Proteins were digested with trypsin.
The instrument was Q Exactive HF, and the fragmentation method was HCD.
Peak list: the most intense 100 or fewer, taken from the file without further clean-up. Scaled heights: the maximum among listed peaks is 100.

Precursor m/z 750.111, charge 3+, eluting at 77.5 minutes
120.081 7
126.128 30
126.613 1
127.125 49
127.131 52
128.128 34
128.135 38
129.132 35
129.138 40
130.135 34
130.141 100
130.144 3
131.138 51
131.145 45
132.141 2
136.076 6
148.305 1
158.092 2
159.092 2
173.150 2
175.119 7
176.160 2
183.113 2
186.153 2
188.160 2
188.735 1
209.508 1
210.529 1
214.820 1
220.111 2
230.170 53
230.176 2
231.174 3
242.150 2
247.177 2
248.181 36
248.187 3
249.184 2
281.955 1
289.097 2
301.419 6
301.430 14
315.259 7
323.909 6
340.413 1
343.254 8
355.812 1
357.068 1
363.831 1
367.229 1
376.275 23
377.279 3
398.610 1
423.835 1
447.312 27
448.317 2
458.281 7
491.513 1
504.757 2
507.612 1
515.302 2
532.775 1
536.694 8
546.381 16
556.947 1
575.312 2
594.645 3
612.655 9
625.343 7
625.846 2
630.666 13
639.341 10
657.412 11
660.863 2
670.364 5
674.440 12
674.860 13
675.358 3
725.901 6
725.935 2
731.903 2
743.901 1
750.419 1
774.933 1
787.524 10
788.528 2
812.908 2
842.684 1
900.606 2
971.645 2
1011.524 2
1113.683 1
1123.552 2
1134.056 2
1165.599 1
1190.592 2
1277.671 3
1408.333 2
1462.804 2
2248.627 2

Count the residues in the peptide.
13 residues long.

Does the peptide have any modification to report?
Yes: a TMT 6/10/11-plex tag on the N-terminus, a TMT 6/10/11-plex tag on K2, carbamidomethylation on C3, carbamidomethylation on C5 and a TMT 6/10/11-plex tag on K13.

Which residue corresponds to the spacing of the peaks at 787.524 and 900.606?
Spacing 113.082 -> leucine or isoleucine (L/I), residue mass 113.084.

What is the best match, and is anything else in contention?
1. (tmt)-LK(tmt)C(cam)EC(cam)QALLQVAK(tmt) (99%)

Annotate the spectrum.
reporter ion at 126.128, reporter ion at 127.125, reporter ion at 127.131, reporter ion at 128.128, reporter ion at 128.135, reporter ion at 129.132, reporter ion at 129.138, reporter ion at 130.135, reporter ion at 130.141, reporter ion at 130.144, reporter ion at 131.138, reporter ion at 131.145, reporter ion 13C at 132.141, tag ion at 230.170, tag ion 13C at 231.174, a1 at 315.259, b1 at 343.254, y1 at 376.275, y1 13C at 377.279, y2 at 447.312, y2 13C at 448.317, y3 at 546.381, b5 2+ at 575.312, b6 2+ at 639.341, y4-NH3 at 657.412, y4 at 674.440, b7 2+ at 674.860, b7 2+ 13C at 675.358, y5 at 787.524, y5 13C at 788.528, y6 at 900.606, y7 at 971.645, b6 at 1277.671

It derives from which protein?
cGMP-dependent 3',5'-cyclic phosphodiesterase (Pde2a, Q922S4), residues 388 to 400; it is shared, with other genes numbering 1.